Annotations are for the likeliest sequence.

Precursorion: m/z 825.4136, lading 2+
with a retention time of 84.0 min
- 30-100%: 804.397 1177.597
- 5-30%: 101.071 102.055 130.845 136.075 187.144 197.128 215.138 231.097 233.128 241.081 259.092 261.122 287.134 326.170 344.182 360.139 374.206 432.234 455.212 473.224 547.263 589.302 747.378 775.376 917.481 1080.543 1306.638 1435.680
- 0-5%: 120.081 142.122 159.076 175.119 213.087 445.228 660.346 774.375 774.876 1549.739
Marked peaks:
  175.119 y_1
  432.234 y_3
  547.263 y_4
  660.346 y_5
  747.378 y_6
  804.397 y_7
  917.481 y_8
  1080.543 y_9
  1177.597 y_10
  589.302 y_10++
  1306.638 y_11
  1435.680 y_12
  215.138 b_2
  344.182 b_3
  473.224 b_4
  197.128 b_2-H2O
  326.170 b_3-H2O
  455.212 b_4-H2O
  187.144 a_2
  445.228 a_4
  213.087 internal-TE-H2O
  231.097 internal-TE
  233.128 internal-PY-CO
  241.081 internal-EE-H2O
  259.092 internal-EE
  261.122 internal-PY
  360.139 internal-TEE
  374.206 internal-PYL
  102.055 imm. E
  136.075 imm. Y
Putative IDs:
* LTEEPYLGSIDWAR	99%
Modified residues: none
Formula: C75H112N18O24
Theoretical neutral mass: 1648.8097 Da
Explained intensity: 90%
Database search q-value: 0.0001
Observed mass: 1648.813 Da

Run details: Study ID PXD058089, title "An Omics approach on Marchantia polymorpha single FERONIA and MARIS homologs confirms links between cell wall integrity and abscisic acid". Organism(s): Marchantia polymorpha. Sample conditions: run type: fraction series; material: thallus with rhizoids; pooled conditions: Tak-1, Tak-2, Mpfer-1, Mpmri-1; extract: strong cation exchange fractionation; fraction: SCX fraction 7. Protease: trypsin. The mass spectrometer used was Q Exactive Plus, with HCD as the fragmentation method.